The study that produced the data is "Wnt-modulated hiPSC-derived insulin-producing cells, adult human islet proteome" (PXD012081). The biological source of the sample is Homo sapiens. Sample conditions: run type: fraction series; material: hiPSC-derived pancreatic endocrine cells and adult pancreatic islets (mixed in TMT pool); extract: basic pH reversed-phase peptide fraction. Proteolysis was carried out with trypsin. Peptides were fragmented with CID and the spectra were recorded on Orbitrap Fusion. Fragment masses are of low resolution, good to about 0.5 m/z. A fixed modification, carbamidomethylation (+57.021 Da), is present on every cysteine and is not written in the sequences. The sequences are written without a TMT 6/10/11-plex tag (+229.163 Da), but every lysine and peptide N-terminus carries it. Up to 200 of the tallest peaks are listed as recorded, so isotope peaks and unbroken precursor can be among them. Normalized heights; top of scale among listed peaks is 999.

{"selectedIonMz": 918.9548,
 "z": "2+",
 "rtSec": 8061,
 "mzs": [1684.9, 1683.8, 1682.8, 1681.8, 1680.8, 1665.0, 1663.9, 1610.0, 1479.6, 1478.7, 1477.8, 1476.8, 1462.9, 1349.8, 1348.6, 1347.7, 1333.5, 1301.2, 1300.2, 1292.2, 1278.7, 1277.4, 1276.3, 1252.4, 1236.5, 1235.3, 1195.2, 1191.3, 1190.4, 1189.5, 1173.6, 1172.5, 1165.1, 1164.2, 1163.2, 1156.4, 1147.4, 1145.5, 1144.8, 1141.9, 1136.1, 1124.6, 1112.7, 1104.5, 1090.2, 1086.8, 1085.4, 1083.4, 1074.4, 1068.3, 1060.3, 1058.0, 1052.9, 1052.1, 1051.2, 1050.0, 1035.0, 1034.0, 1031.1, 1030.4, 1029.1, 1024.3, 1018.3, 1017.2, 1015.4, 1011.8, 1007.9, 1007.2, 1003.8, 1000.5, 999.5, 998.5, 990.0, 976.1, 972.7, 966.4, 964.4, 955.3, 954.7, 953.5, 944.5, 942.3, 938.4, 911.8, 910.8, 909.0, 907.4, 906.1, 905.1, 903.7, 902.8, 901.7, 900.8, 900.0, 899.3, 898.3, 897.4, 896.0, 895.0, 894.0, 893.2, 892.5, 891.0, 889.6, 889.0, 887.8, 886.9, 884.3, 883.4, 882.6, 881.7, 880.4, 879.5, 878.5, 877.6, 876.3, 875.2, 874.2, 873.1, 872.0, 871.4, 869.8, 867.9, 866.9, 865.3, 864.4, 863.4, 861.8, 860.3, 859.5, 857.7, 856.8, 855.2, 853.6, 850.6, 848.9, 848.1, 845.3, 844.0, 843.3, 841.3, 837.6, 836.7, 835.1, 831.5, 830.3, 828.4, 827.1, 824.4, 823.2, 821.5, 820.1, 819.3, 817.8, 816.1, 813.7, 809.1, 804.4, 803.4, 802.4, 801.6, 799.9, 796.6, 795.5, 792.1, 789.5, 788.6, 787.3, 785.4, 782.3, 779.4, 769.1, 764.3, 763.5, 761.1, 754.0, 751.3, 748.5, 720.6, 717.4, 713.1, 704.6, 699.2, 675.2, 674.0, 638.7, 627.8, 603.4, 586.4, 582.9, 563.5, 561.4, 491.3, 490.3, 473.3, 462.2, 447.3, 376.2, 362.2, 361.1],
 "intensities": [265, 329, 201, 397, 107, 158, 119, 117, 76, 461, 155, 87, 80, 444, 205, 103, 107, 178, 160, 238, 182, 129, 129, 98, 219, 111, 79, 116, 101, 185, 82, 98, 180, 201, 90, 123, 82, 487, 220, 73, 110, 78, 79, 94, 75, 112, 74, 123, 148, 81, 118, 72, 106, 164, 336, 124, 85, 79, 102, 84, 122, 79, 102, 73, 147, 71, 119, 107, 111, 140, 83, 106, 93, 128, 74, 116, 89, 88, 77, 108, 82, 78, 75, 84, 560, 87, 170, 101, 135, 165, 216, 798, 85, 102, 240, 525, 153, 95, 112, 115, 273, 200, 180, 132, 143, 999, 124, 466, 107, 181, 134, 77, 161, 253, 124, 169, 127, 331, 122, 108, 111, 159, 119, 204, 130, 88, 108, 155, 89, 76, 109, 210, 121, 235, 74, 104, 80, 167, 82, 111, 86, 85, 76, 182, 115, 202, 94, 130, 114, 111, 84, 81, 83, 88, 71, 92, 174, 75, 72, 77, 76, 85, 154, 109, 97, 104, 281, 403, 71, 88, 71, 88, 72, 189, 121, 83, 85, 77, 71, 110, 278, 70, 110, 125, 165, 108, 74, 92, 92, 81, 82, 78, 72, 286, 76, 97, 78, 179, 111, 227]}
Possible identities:
1. MEASCLELALEGER	0.90
Modified residues: only the fixed ones; Formula: C73[13C]4H130N19[15N]O27S2; Calculated monoisotopic mass: 1835.8960 Da; Share of listed intensity explained: 9%; Residues whose order the peaks leave open: M1-A3, C5-E7, L8-A9, L10-R14
Explained peaks: y3 or b1 361.1 | a2 462.2 | y4 or b2 490.3 | b3 561.4 | y5 603.4 | y7 787.3 | p-NH3++ 910.8 | b8-H2O 1145.5 | y10 1189.5 | y10 isotope 1190.4 | b10 or y12 1347.7 | y13 or b11 1476.8